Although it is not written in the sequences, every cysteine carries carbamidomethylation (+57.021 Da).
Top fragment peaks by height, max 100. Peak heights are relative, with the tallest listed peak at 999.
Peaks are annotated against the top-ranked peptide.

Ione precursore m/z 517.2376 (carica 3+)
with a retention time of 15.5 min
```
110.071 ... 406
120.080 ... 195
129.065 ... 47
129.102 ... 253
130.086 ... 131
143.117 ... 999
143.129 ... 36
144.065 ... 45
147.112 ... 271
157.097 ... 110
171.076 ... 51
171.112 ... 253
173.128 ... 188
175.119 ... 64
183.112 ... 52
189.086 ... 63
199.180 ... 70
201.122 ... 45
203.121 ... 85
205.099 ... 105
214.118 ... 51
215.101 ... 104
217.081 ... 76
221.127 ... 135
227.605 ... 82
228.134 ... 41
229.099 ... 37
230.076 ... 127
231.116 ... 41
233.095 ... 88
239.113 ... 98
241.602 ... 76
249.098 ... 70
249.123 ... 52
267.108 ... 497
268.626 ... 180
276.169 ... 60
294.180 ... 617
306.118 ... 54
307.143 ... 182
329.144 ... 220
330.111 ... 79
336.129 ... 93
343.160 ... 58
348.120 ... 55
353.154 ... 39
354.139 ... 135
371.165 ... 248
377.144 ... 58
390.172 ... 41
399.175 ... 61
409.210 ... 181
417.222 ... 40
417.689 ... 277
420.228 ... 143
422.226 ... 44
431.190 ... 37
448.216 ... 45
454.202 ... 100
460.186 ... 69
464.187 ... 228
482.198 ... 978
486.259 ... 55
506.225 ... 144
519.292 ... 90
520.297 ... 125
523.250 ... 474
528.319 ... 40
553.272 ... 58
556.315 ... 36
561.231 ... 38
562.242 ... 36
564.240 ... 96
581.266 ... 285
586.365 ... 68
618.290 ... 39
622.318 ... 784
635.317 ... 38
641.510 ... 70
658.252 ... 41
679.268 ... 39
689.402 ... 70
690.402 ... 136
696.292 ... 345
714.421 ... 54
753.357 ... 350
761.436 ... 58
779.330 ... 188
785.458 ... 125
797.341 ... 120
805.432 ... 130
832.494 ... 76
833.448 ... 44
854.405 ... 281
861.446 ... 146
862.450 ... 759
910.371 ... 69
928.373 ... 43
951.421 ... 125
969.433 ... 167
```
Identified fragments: {"147.11": "y1 +K", "294.18": "y2 +F", "409.21": "y3 +D", "523.25": "y4 +N", "622.32": "y5 +V", "753.36": "y6 +M", "854.41": "y7 +T", "969.43": "y8 +D", "267.11": "b2 +HE", "354.14": "b3 +S", "482.20": "b4 +Q", "241.60": "b4++", "581.27": "b5 +V", "696.29": "b6 +D", "797.34": "b7 +T", "399.18": "b7++", "928.37": "b8 +M", "129.10": "y1-H2O", "130.09": "y1-NH3", "276.17": "y2-H2O", "506.23": "y4-NH3", "951.42": "y8-H2O", "249.10": "b2-H2O", "336.13": "b3-H2O", "464.19": "b4-H2O", "564.24": "b5-NH3", "679.27": "b6-NH3", "779.33": "b7-H2O", "390.17": "b7-H2O++", "910.37": "b8-H2O", "562.24": "b10-H2O++", "239.11": "a2", "454.20": "a4", "553.27": "a5", "189.09": "int(ES-CO)", "203.12": "int(MV-CO)", "205.10": "int(TM-CO)", "214.12": "int(VN)", "215.10": "int(VD)", "217.08": "int(ES)", "228.13": "int(QV)", "230.08": "int(ND)", "231.12": "int(MV)", "233.10": "int(TM)", "329.14": "int(VND)", "330.11": "int(DTM-H2O)", "343.16": "int(QVD)", "348.12": "int(DTM)", "377.14": "int(NDF)", "460.19": "int(MVND)", "110.07": "imm H", "120.08": "imm F"}
Leading candidate: HESQVDTMVNDFK
Confidence: 0.99
PTMs: none; Precursor mass error: +2.0 ppm; Explained intensity: 62%; Measured neutral mass: 1548.691 Da; Residues the ladder does not order: H1-E2

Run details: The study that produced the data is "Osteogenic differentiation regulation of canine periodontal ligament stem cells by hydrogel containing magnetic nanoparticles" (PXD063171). Species of origin: Canis lupus lupus. Recorded for this sample: material: periodontal ligament stem cells. Digestion was done with trypsin. Instrument: Q Exactive.